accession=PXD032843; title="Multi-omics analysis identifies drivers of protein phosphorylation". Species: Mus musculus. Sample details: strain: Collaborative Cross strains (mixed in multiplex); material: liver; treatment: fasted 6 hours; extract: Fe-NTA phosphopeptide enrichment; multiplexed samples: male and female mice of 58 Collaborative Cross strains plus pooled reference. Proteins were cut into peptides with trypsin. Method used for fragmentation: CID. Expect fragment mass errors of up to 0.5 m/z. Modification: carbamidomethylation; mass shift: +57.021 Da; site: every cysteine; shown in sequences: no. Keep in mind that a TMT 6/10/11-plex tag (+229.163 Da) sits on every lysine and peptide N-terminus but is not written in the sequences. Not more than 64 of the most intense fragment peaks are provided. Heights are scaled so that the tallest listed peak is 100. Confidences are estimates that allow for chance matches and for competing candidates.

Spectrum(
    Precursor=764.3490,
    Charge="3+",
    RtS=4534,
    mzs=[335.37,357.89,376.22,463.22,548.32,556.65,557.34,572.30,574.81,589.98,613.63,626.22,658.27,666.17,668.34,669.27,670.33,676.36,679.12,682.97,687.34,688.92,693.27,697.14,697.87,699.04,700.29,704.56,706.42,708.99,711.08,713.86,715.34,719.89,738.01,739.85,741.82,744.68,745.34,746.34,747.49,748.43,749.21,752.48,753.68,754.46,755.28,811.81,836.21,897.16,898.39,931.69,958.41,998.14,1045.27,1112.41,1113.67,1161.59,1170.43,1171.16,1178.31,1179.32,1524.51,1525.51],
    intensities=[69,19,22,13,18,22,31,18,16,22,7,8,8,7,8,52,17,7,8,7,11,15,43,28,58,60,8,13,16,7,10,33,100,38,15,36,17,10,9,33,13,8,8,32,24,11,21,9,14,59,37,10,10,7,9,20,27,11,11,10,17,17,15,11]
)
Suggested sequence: AELGM[+15.9949]NDS[+79.9663]PSQS[+79.9663]PPVK
Certainty: 0.85
Other contenders: anything else (confidence 0.15)
PTMs: oxidation on M5, phosphorylation on S8 and phosphorylation on S12; Backbone bonds with an ion: 6 of 15
Fragment matches: y(4)^2 (335.37), y(1) (376.22), y(3) or b(8)^2 (572.30), y(8)^2 (574.81), y(9)^2 (658.27), y(4) (669.27), y(4) iso1 (670.33), b(11)-H3PO4^2 (679.12), b(12)^2 or b(13)-H3PO4^2 (811.81), y(5) (836.21), y(14)^2 (931.69), b(15)^2 or b(7)-H2O (958.41), b(12)-H3PO4 (1524.51), b(12)-H3PO4 iso1 (1525.51)